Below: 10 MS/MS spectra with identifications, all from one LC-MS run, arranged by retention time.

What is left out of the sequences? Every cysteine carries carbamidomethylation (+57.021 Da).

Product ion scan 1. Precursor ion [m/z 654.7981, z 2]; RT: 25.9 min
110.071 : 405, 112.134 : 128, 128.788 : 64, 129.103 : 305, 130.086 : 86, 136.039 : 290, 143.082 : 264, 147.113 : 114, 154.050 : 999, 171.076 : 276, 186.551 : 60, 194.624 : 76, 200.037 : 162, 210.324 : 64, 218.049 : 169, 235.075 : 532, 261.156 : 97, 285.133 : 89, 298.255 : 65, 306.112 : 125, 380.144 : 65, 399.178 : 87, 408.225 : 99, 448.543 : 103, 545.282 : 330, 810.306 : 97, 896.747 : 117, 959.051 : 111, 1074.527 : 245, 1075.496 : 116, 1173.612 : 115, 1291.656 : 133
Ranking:
1. SM(+15.99)ASEEIHFNK 99%
Assignments: 147.113 -> y1; 261.156 -> y2; 408.225 -> y3; 545.282 -> y4; 1074.527 -> y9; 235.075 -> b2; 306.112 -> b3; 129.103 -> y1-H2O; 130.086 -> y1-NH3; 171.076 -> b2-CH4SO; 399.178 -> internal HFN; 110.071 -> imm H

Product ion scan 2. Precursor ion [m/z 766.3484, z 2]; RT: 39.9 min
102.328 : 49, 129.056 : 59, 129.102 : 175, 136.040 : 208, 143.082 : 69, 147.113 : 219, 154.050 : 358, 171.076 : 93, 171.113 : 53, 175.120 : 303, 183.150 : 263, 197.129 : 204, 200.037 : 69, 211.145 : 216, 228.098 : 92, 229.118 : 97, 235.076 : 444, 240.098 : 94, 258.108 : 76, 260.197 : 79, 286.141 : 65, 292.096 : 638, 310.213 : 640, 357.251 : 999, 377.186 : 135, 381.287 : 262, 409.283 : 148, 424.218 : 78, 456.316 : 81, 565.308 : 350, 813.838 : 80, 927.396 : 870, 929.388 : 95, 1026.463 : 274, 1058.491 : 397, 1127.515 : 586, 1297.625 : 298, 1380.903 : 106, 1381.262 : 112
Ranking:
1. SM(+15.99)GLTVSCDLNYR 99%
Assignments: 175.120 -> y1; 565.308 -> y4; 927.396 -> y7; 1026.463 -> y8; 1127.515 -> y9; 1297.625 -> y11; 235.076 -> b2; 292.096 -> b3; 171.076 -> b2-CH4SO; 228.098 -> b3-CH4SO

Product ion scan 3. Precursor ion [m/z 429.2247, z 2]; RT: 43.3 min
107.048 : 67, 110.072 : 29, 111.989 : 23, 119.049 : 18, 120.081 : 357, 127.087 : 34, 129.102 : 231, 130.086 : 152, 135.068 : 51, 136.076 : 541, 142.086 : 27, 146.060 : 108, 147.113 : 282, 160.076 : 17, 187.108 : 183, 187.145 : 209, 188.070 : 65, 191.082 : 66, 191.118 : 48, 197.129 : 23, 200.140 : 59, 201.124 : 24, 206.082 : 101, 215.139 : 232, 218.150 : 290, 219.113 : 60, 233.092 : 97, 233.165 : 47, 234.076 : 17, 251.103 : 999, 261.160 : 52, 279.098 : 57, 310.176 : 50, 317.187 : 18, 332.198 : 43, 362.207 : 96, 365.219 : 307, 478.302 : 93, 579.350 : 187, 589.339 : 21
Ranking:
1. DYTLFAK 99%
Assignments: 147.113 -> y1; 218.150 -> y2; 365.219 -> y3; 478.302 -> y4; 579.350 -> y5; 279.098 -> b2; 129.102 -> y1-H2O; 130.086 -> y1-NH3; 200.140 -> y2-H2O; 201.124 -> y2-NH3; 251.103 -> a2; 187.145 -> internal TL-CO; 191.118 -> internal FA-CO; 197.129 -> internal TL-H2O; 215.139 -> internal TL; 219.113 -> internal FA; 233.165 -> internal LF-CO; 261.160 -> internal LF; 332.198 -> internal LFA; 362.207 -> internal TLF; 120.081 -> imm F; 136.076 -> imm Y

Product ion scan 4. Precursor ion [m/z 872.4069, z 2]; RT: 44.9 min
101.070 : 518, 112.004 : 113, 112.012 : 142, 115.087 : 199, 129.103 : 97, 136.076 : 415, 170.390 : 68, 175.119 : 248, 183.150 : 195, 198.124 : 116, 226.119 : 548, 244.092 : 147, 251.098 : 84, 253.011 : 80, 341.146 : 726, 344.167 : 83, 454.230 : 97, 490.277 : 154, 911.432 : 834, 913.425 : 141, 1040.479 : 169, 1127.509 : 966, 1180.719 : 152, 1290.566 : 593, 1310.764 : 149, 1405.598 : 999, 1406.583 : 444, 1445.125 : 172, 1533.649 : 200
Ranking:
1. LPQDYSEGSYNAIMR 99%
Assignments: 175.119 -> y1; 490.277 -> y4; 911.432 -> y8; 1040.479 -> y9; 1127.509 -> y10; 1290.566 -> y11; 1405.598 -> y12; 1533.649 -> y13; 454.230 -> b4; 183.150 -> a2; 198.124 -> internal PQ-CO; 226.119 -> internal PQ; 244.092 -> internal QD; 341.146 -> internal PQD; 101.070 -> imm Q; 136.076 -> imm Y

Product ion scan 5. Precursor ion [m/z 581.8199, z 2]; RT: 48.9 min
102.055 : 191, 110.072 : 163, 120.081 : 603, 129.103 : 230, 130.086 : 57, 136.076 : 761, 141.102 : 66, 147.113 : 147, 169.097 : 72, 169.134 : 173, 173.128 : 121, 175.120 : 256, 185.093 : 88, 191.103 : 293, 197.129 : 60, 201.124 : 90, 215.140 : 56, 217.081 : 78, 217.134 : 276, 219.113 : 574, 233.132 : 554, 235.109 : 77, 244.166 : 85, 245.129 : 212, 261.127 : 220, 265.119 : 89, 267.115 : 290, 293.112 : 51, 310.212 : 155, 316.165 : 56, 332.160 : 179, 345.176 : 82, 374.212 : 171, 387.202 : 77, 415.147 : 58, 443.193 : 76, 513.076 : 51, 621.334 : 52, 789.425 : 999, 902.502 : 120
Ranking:
1. M(+15.99)IIPAFAVER 90%
Assignments: 175.120 -> y1; 621.334 -> y5; 789.425 -> y7; 902.502 -> y8; 261.127 -> b2; 374.212 -> b3; 197.129 -> b2-CH4SO; 310.212 -> b3-CH4SO; 233.132 -> a2; 316.165 -> internal PAF; 387.202 -> internal PAFA; 102.055 -> imm E; 120.081 -> imm F

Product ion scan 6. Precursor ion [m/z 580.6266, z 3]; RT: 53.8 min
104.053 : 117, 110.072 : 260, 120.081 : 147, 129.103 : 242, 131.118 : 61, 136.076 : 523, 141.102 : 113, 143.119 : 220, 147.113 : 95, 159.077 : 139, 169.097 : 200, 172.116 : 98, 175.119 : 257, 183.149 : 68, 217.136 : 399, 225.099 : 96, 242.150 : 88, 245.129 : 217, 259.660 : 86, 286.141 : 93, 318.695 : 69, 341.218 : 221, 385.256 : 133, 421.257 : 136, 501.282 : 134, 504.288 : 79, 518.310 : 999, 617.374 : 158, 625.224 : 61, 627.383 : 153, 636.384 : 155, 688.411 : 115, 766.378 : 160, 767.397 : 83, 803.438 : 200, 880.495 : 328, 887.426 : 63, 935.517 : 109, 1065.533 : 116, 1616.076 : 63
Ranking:
1. TNDTLAYSADAVPFVR 90%
Assignments: 175.119 -> y1; 421.257 -> y3; 518.310 -> y4; 259.660 -> y4^2+; 617.374 -> y5; 688.411 -> y6; 803.438 -> y7; 501.282 -> y4-NH3; 286.141 -> internal DAV; 120.081 -> imm F; 136.076 -> imm Y

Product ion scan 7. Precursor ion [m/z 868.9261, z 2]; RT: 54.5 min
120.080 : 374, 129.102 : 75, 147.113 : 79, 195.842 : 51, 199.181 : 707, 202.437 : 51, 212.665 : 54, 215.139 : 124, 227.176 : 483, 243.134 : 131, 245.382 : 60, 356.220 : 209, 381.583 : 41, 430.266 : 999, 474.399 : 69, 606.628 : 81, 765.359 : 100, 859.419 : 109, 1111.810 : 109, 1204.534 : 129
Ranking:
1. LIELFDM(+15.99)AQDDPSVK 90%
Assignments: 147.113 -> y1; 430.266 -> y4; 859.419 -> y8; 227.176 -> b2; 356.220 -> b3; 129.102 -> y1-H2O; 199.181 -> a2; 215.139 -> internal IE-CO; 243.134 -> internal IE; 120.080 -> imm F

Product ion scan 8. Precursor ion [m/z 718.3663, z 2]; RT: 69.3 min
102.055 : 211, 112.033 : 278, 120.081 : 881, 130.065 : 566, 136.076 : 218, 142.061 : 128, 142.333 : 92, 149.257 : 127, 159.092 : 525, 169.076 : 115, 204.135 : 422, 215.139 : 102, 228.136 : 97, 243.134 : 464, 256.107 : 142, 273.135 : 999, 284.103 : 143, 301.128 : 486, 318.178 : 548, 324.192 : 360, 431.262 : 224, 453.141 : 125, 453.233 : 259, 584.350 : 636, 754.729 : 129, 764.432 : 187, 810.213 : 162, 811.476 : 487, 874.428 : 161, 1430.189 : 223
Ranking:
1. NWEEIFSVINGK 90%
Assignments: 204.135 -> y2; 318.178 -> y3; 431.262 -> y4; 764.432 -> y7; 301.128 -> b2; 284.103 -> b2-NH3; 273.135 -> a2; 215.139 -> internal EI-CO; 228.136 -> internal IN; 243.134 -> internal EI; 102.055 -> imm E; 120.081 -> imm F; 159.092 -> imm W

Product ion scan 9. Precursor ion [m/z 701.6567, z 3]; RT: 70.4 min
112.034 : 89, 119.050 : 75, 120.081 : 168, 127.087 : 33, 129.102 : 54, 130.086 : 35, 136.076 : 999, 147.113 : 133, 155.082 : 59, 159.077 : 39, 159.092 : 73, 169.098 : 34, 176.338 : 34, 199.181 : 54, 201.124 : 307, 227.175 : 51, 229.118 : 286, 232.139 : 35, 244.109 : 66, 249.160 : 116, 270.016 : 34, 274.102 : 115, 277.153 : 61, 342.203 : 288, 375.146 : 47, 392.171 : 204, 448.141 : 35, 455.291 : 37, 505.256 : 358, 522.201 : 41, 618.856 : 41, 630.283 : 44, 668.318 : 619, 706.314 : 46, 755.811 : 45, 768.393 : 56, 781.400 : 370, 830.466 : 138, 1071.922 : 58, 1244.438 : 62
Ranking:
1. TGDLGWLDDEGYLYLCGR 90%
Assignments: 232.139 -> y2; 392.171 -> y3; 505.256 -> y4; 668.318 -> y5; 781.400 -> y6; 159.077 -> b2; 274.102 -> b3; 630.283 -> b6; 375.146 -> y3-NH3; 201.124 -> internal DL-CO; 229.118 -> internal DL; 244.109 -> internal GW; 249.160 -> internal YL-CO; 277.153 -> internal YL; 136.076 -> imm Y; 159.092 -> imm W

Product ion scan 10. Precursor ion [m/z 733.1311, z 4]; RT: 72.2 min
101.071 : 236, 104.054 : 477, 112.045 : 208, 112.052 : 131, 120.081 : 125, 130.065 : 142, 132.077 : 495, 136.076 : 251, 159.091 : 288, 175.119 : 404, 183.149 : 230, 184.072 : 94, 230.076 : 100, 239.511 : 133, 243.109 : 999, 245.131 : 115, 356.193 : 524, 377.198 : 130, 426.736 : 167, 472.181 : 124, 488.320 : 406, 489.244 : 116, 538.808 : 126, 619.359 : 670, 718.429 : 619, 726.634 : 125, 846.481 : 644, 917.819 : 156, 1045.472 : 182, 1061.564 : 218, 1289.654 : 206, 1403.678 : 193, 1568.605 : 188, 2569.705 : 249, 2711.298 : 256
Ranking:
1. NQILSNTGIAMLAQANNNSQQVMSLLR 90%
Assignments: 175.119 -> y1; 488.320 -> y4; 619.359 -> y5; 718.429 -> y6; 846.481 -> y7; 1061.564 -> y9; 1289.654 -> y11; 243.109 -> b2; 356.193 -> b3; 245.131 -> internal ML; 101.071 -> imm Q; 104.054 -> imm M

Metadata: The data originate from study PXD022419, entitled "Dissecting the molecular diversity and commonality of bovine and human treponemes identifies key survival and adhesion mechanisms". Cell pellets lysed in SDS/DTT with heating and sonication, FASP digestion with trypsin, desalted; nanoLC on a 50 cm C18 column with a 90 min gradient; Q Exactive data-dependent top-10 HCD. The sample: organism: Treponema pedis; material: cell pellet. Proteolysis was carried out with trypsin. Run on Q Exactive.